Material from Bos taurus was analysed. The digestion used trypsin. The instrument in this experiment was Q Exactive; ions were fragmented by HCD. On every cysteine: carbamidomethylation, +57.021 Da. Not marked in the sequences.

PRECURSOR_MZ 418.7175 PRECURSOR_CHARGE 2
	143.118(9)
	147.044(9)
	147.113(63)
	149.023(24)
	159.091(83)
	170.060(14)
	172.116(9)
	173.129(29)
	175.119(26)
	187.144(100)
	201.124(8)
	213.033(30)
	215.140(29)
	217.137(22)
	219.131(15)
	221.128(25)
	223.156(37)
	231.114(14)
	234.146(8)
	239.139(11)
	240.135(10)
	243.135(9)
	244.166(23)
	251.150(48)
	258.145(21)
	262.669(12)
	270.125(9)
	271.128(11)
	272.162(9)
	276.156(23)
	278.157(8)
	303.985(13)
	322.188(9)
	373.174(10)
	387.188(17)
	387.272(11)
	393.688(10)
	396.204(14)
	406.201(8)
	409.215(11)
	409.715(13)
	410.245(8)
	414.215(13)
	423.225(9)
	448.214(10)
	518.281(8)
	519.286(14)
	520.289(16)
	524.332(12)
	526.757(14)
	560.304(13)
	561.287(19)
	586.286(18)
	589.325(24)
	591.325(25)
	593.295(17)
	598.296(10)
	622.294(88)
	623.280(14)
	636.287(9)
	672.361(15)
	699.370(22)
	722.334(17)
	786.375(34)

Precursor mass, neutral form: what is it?
M = (m/z − 1.00728) × 2 = 835.420 Da.

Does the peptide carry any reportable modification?
No, none.

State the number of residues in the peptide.
It contains 7 residues.

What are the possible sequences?
TLGNEFR
Probability: 0.85
Lower-ranked matches: another sequence or form [0.15]

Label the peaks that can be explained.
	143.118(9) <none>
	147.044(9) <none>
	147.113(63) <none>
	149.023(24) <none>
	159.091(83) <none>
	170.060(14) <none>
	172.116(9) <none>
	173.129(29) <none>
	175.119(26) <y1>
	187.144(100) <a2>
	201.124(8) <none>
	213.033(30) <none>
	215.140(29) <b2>
	217.137(22) <none>
	219.131(15) <none>
	221.128(25) <none>
	223.156(37) <none>
	231.114(14) <none>
	234.146(8) <none>
	239.139(11) <none>
	240.135(10) <none>
	243.135(9) <none>
	244.166(23) <a3>
	251.150(48) <none>
	258.145(21) <none>
	262.669(12) <none>
	270.125(9) <none>
	271.128(11) <none>
	272.162(9) <b3>
	276.156(23) <none>
	278.157(8) <none>
	303.985(13) <none>
	322.188(9) <y2>
	373.174(10) <none>
	387.188(17) <none>
	387.272(11) <none>
	393.688(10) <none>
	396.204(14) <none>
	406.201(8) <none>
	409.215(11) <none>
	409.715(13) <prec-18^2>
	410.245(8) <none>
	414.215(13) <none>
	423.225(9) <none>
	448.214(10) <none>
	518.281(8) <none>
	519.286(14) <none>
	520.289(16) <none>
	524.332(12) <none>
	526.757(14) <none>
	560.304(13) <none>
	561.287(19) <none>
	586.286(18) <none>
	589.325(24) <none>
	591.325(25) <none>
	593.295(17) <none>
	598.296(10) <none>
	622.294(88) <y5>
	623.280(14) <none>
	636.287(9) <none>
	672.361(15) <none>
	699.370(22) <none>
	722.334(17) <none>
	786.375(34) <none>